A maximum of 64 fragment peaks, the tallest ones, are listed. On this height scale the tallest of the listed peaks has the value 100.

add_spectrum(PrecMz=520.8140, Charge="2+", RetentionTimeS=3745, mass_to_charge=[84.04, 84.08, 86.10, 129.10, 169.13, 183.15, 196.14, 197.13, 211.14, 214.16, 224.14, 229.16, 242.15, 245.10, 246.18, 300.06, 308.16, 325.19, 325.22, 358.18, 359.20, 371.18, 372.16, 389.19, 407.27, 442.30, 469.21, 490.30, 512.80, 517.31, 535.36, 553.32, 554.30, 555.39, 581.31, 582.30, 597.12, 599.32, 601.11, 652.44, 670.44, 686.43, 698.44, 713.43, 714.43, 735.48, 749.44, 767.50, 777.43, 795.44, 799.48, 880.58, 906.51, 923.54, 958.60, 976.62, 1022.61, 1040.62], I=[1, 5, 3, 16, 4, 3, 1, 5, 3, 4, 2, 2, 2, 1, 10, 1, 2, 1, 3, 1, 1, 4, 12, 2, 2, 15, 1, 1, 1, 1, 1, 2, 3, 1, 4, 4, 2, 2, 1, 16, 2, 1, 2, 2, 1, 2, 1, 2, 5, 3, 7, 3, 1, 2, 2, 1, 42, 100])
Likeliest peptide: QLM[Oxidation]PLPVKV (secure)
Monoisotopic mass: 1039.6100 Da | Precursor mass error: +3.3 ppm | Backbone bonds with an ion: 6 of 8 | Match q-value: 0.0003 | Protein: E3 ISG15--protein ligase HERC5 (HERC5, Q9UII4) | Protein positions: 336-344 | Species: Homo sapiens | Stretches of unproven order: Q1-L2, P6-V7
Fragment matches:
- 246.18: y2
- 442.30: y4
- 555.39: y5
- 652.44: y6
- 799.48: y7
- 242.15: b2
- 389.19: b3
- 599.32: b5
- 795.44: b7
- 923.54: b8
- 229.16: y2-NH3
- 735.48: y7-CH4SO
- 224.14: b2-H2O
- 325.19: b3-CH4SO
- 371.18: b3-H2O
- 372.16: b3-NH3
- 469.21: b4-NH3
- 581.31: b5-H2O
- 582.30: b5-NH3
- 777.43: b7-H2O
- 906.51: b8-NH3
- 214.16: a2
- 1040.62: parent
- 325.22: int. PVK
- 358.18: int. LM[Oxidation]P
- 407.27: int. PLPV
- 535.36: int. PLPVK
- 84.04: immonium Q-NH3
- 84.08: immonium K-NH3
- 86.10: immonium L/I

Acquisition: organism=Homo sapiens. Peptides analyzed as is, no protease digest. The instrument used was Orbitrap Fusion.